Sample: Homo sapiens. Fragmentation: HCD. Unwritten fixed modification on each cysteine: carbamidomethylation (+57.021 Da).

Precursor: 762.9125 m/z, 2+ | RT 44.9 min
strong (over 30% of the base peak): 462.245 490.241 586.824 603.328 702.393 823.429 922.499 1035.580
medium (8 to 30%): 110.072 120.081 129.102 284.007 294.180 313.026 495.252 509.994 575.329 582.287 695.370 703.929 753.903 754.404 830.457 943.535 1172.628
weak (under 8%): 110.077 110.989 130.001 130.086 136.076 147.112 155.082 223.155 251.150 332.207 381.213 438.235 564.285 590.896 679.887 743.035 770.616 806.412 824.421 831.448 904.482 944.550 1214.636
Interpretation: [Gln->pyro-Glu]-QGALHIVQLSGGSFK
How sure: firm
PTMs: cyclisation to pyroglutamate on the N-terminus
Formula: C69H109N19O20
Mass error: +0.5 ppm
Backbone bonds with an ion: 11 of 14
Organism: Homo sapiens
Stretches of unproven order: Q1-L4
Explained peaks:
imm H: 110.072
imm F: 120.081
y1-H2O: 129.102
y1-NH3: 130.086
y1: 147.112
int(LH-CO): 223.155
int(LH): 251.150
y2: 294.180
y3: 381.213
y4: 438.235
a5: 462.245
b5: 490.241
y5: 495.252
a6: 575.329
y6: 582.287
y11++: 586.824
b6: 603.328
y7: 695.370
b7: 702.393
parent-H2O++: 753.903
parent-NH3++: 754.404
y8: 823.429
b8: 830.457
y9-H2O: 904.482
y9: 922.499
b9: 943.535
y10: 1035.580